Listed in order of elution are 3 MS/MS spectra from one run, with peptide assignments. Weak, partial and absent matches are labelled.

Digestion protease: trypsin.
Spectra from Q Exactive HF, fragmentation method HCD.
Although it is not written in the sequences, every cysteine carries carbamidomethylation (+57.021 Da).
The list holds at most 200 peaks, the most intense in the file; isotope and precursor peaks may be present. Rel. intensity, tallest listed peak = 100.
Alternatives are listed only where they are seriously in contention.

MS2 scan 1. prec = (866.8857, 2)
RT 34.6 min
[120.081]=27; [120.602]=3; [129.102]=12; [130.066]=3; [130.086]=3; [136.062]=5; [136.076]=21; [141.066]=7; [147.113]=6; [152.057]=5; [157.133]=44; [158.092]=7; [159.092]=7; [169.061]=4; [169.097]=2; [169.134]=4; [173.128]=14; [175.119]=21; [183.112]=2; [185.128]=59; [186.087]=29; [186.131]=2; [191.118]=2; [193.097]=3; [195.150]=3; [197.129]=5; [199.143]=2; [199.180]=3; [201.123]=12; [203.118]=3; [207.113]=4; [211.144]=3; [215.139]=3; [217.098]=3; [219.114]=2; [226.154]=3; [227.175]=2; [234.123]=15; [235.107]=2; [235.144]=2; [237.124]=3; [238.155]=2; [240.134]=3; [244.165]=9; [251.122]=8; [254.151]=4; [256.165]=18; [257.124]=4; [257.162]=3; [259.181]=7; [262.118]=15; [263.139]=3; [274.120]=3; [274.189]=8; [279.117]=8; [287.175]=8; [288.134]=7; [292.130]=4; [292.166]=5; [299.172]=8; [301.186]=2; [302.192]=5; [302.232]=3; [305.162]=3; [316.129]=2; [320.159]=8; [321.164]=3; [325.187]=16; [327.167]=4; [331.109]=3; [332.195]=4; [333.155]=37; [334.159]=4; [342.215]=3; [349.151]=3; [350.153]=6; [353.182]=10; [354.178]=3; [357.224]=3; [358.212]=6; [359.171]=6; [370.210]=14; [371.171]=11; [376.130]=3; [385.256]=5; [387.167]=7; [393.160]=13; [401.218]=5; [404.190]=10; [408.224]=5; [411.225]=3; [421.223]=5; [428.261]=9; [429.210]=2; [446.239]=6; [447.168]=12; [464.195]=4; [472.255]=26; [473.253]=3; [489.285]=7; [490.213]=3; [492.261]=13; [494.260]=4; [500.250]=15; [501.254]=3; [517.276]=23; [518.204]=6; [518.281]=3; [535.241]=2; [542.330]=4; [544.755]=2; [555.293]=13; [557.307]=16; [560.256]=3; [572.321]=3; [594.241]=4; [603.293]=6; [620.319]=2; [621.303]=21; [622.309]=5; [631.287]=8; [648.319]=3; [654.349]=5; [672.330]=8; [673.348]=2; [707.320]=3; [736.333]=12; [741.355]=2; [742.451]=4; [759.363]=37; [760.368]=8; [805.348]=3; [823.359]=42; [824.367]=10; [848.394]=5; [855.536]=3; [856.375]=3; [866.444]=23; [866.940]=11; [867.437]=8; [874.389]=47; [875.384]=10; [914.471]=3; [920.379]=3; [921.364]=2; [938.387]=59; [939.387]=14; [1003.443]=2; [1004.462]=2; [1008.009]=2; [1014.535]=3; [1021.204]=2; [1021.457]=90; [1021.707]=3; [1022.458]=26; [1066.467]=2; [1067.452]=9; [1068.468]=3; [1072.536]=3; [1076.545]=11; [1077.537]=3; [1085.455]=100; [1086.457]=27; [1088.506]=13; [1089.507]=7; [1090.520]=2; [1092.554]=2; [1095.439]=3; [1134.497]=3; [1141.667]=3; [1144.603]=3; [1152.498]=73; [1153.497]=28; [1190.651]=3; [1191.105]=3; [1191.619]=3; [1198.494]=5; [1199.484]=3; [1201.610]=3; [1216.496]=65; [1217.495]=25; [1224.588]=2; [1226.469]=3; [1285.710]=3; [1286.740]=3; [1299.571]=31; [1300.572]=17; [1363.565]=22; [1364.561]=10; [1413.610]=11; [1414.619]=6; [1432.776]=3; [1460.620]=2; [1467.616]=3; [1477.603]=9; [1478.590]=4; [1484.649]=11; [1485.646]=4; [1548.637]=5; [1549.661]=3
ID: no peptide assigned

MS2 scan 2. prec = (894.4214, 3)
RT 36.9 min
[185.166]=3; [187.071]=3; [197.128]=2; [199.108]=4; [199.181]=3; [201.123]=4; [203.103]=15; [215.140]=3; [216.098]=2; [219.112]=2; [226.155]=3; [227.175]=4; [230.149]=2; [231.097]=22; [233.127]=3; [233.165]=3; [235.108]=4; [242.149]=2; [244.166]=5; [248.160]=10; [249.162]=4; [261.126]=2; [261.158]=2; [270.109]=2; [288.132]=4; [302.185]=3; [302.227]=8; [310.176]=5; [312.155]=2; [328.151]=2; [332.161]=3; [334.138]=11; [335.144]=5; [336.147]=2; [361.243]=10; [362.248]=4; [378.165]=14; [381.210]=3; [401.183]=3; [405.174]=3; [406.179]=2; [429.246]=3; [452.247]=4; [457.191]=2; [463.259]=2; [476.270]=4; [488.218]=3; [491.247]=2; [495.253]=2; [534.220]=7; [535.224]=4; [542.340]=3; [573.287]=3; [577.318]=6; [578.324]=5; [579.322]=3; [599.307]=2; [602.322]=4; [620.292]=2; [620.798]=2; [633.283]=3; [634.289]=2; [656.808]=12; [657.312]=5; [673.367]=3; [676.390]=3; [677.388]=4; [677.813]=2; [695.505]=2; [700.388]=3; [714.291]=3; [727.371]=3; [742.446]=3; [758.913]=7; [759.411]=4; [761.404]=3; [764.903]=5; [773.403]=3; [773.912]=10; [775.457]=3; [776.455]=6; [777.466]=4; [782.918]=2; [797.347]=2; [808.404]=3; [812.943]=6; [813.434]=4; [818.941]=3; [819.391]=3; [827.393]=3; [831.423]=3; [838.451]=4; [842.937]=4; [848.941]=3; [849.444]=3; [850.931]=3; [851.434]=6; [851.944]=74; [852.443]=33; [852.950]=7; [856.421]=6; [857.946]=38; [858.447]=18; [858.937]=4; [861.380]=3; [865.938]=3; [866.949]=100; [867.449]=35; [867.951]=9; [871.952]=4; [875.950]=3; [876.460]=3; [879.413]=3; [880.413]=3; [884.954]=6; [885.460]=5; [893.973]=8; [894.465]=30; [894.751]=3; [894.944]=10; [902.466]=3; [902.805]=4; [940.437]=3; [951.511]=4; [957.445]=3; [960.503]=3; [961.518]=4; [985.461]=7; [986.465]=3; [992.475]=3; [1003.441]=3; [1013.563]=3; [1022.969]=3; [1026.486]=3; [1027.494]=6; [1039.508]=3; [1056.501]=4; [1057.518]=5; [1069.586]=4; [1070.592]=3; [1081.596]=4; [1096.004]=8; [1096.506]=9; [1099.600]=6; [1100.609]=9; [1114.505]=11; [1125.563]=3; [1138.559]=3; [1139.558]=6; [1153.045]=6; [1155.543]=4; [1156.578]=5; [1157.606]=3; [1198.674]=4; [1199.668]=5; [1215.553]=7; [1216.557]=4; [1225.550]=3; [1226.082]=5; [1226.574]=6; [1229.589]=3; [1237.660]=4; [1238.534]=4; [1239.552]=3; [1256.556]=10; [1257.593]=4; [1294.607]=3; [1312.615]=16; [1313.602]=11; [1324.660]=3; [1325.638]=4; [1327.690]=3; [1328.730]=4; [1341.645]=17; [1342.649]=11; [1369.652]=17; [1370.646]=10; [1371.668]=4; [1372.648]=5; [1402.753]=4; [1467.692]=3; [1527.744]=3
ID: no confident match

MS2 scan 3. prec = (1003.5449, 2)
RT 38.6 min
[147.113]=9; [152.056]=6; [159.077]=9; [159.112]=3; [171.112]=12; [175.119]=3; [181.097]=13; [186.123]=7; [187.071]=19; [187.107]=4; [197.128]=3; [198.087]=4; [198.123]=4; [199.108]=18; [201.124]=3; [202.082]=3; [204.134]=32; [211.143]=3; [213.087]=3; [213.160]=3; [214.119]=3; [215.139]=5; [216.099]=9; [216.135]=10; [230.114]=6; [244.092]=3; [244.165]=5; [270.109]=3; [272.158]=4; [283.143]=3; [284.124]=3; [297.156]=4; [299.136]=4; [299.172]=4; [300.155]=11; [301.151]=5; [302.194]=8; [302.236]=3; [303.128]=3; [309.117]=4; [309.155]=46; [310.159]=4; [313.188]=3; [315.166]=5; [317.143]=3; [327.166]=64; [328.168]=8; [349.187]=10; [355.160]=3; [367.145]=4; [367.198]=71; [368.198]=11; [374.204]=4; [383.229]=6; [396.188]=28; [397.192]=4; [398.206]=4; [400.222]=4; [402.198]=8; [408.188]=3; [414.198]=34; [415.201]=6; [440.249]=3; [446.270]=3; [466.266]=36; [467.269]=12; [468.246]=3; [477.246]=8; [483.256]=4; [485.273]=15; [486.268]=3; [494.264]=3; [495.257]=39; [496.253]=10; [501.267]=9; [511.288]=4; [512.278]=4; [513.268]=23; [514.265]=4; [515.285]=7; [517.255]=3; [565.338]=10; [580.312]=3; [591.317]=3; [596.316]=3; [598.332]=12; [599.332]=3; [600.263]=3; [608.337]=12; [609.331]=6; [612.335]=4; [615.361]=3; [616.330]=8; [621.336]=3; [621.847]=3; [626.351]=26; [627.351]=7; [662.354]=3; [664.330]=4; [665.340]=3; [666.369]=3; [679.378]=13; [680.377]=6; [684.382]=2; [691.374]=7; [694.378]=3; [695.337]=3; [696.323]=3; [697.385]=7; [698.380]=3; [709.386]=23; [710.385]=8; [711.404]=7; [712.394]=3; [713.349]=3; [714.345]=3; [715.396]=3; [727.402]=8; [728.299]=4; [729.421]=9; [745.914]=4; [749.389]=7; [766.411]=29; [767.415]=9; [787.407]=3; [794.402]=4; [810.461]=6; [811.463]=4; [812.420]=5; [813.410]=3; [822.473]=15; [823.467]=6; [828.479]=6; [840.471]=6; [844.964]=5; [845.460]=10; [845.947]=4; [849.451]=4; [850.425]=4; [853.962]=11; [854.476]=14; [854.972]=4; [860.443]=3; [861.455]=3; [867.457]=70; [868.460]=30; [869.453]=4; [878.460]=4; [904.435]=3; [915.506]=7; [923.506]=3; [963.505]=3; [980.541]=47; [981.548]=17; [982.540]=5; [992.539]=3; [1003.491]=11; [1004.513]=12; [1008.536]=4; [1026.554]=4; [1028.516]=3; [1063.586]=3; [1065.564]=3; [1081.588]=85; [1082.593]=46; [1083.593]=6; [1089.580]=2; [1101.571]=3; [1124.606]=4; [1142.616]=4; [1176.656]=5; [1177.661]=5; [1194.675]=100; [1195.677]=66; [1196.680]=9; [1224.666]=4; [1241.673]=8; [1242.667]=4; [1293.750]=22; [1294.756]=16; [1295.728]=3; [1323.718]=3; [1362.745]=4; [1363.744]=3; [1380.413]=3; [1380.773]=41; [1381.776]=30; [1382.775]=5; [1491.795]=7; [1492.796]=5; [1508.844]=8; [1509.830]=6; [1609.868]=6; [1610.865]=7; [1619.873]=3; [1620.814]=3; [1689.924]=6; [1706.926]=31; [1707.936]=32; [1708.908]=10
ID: N(+0.98)AIPTQSVLTITSNVVYGK
Estimated confidence: 98%
Not ruled out: none found
Peak assignments: {"1194.675": "y11", "1081.588": "y10", "367.198": "y3", "867.457": "y8", "1195.677": "y11 isotope", "327.166": "int PTQ", "980.541": "y9", "309.155": "int PTQ-H2O", "1082.593": "y10 isotope", "1380.773": "y13", "466.266": "y4", "414.198": "int PTQS", "204.134": "y2", "1707.936": "y16 isotope", "1706.926": "y16", "868.460": "y8 isotope", "1381.776": "y13 isotope", "766.411": "y7", "626.351": "int PTQSVL", "513.268": "int PTQSV", "1293.750": "y12", "187.071": "b2", "199.108": "int PT", "981.548": "y9 isotope", "1294.756": "y12 isotope", "679.378": "y6", "181.097": "int PT-H2O", "171.112": "int PT-CO", "467.269": "y4 isotope", "300.155": "b3", "853.962": "y16++", "368.198": "y3 isotope", "565.338": "y5", "349.187": "y3-H2O", "845.460": "y16-NH3++", "216.099": "int QS", "1196.680": "y11 2nd isotope", "767.415": "y7 isotope", "147.113": "y1", "159.077": "a2", "1508.844": "y14", "328.168": "int PTQ isotope", "402.198": "int TSNV", "186.123": "y2-H2O", "1491.795": "y14-NH3", "627.351": "int PTQSVL isotope", "749.389": "y7-NH3", "1610.865": "y15 isotope", "383.229": "int AIPT", "230.114": "int TQ", "1083.593": "y10 2nd isotope", "415.201": "int PTQS isotope", "680.377": "y6 isotope", "1609.868": "y15", "1382.775": "y13 2nd isotope", "215.139": "int LT", "1176.656": "y11-H2O", "315.166": "int QSV", "1177.661": "y11-H2O isotope", "1492.796": "y14-NH3 isotope", "844.964": "y16-H2O++", "812.420": "b8", "301.151": "int SNV", "297.156": "int QSV-H2O", "272.158": "a3", "299.136": "int TQS-H2O", "198.087": "int QS-H2O", "1026.554": "b10", "1008.536": "b10-H2O", "794.402": "b8-H2O", "850.425": "y8-NH3", "400.222": "int SNVV", "310.159": "int PTQ-H2O isotope", "849.451": "y8-H2O", "745.914": "y14-H2O++", "187.107": "y2-NH3", "1063.586": "y10-H2O", "662.354": "y6-NH3", "213.160": "int VL", "440.249": "int IPTQ", "713.349": "b7", "317.143": "int TQS", "303.128": "int TSN", "313.188": "int NVV", "202.082": "int SN", "695.337": "b7-H2O", "211.143": "int IP", "214.119": "int NV", "696.323": "b7-NH3", "197.128": "int LT-H2O"}